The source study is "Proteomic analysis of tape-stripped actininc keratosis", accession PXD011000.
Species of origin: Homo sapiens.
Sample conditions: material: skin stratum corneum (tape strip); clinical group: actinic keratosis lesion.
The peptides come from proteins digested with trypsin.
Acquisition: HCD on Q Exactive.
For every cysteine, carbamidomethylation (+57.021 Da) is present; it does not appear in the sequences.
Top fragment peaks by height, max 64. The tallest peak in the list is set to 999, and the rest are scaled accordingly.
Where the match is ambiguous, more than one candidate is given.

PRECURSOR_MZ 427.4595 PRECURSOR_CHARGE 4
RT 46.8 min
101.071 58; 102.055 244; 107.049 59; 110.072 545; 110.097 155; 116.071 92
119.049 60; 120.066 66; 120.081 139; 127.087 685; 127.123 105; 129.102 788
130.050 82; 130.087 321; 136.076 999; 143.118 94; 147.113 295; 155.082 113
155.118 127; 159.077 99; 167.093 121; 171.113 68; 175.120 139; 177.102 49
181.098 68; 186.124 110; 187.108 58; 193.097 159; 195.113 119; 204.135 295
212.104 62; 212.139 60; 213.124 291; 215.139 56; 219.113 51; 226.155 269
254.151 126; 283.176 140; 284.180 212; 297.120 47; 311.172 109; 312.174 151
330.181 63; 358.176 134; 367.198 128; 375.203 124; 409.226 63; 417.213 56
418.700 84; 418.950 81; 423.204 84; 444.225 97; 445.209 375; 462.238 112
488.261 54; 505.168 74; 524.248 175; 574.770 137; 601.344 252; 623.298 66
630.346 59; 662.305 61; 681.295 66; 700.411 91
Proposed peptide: [Delta:H(2)C(2)]-KGYSPTHREEEYGK (0.90)
Error: +1.7 ppm | Share of listed intensity explained: 54% | Bonds covered: 9 of 13 | Protein's organism: Homo sapiens | Observed mass: 1705.809 Da | Order not fixed by the main ion series: H7-E11
Identified fragments: 147.113 (y1), 204.135 (y2), 367.198 (y3), 524.248 (y8 2+), 574.770 (y9 2+), 623.298 (y10 2+), 155.118 (b1), 212.139 (b2), 375.203 (b3), 462.238 (b4), 129.102 (y1-H2O), 130.087 (y1-NH3), 186.124 (y2-H2O), 187.108 (y2-NH3), 195.113 (b2-NH3), 358.176 (b3-NH3), 444.225 (b4-H2O), 445.209 (b4-NH3), 662.305 (b11-NH3 2+), 127.123 (a1), 423.204 (precursor-NH3 4+), 102.055 (E immonium), 110.072 (H immonium), 136.076 (Y immonium)